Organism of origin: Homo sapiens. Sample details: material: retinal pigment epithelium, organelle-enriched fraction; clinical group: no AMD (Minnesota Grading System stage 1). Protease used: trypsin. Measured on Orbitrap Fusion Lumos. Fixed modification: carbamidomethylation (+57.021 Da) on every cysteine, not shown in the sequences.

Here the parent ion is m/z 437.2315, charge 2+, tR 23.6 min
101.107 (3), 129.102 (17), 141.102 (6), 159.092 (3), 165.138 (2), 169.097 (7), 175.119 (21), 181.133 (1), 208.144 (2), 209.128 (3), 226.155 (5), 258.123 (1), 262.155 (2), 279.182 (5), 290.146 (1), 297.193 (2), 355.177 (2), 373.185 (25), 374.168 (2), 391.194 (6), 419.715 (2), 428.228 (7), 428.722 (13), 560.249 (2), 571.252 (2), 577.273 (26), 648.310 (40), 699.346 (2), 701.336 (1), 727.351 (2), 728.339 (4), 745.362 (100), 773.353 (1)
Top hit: KPAWTDR, 99%
Modifications: none
Molecular formula: C39H60N12O11
Calculated mass: 872.4505 Da
Mass error: -2.3 ppm
Cleavages seen: 6 of 6
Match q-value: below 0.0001
Order not fixed by the main ion series: none
What each peak is: 101.107 -> a1, 141.102 -> PA-28 internal, 159.092 -> Imm-W, 169.097 -> PA internal, 175.119 -> y1, 208.144 -> b2-18, 209.128 -> b2-17, 226.155 -> b2, 258.123 -> AW internal, 279.182 -> b3-18, 290.146 -> y2, 297.193 -> b3, 355.177 -> PAW internal, 373.185 -> y6^2+, 374.168 -> y3-17, 391.194 -> y3, 428.228 -> parent-18^2+, 428.722 -> parent-17^2+, 560.249 -> y4-17, 571.252 -> PAWTD internal, 577.273 -> y4, 648.310 -> y5, 699.346 -> b6, 727.351 -> y6-18, 728.339 -> y6-17, 745.362 -> y6